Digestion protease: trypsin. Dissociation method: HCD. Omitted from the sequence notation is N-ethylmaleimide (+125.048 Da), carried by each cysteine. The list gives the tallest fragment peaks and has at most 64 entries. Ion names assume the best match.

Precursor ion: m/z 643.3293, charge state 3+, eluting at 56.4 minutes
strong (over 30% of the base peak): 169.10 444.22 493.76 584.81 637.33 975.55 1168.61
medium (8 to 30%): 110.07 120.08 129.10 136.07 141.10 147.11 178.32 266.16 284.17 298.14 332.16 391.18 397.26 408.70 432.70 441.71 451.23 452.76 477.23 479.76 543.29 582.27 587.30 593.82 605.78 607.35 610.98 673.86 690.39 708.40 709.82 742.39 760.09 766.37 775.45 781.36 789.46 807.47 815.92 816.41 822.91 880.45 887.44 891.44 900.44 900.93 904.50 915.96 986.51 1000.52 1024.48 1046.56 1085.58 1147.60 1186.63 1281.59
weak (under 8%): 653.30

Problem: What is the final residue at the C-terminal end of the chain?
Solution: That is lysine (K).

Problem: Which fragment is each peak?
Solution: {"147.11": "y1", "284.17": "y2", "397.26": "y3", "775.45": "y7", "904.50": "y8", "975.55": "y9", "1046.56": "y10", "673.86": "y13^2", "742.39": "y14^2", "815.92": "y15^2", "880.45": "y16^2", "587.30": "y16^3", "915.96": "y17^2", "610.98": "y17^3", "169.10": "b2", "298.14": "b3", "582.27": "b5", "653.30": "b6", "781.36": "b7", "391.18": "b7^2", "441.71": "b8^2", "477.23": "b9^2", "1024.48": "b10", "605.78": "b12^2", "1281.59": "b13", "709.82": "b14^2", "766.37": "b15^2", "822.91": "b16^2", "891.44": "b17^2", "129.10": "y1-18", "266.16": "y2-18", "479.76": "y9-17^2", "432.70": "b8-18^2", "141.10": "a2", "637.33": "parent-18^3", "110.07": "imm(H)", "120.08": "imm(F)"}

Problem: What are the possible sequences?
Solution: PAEFHAQTAAEGAHILHK - 99%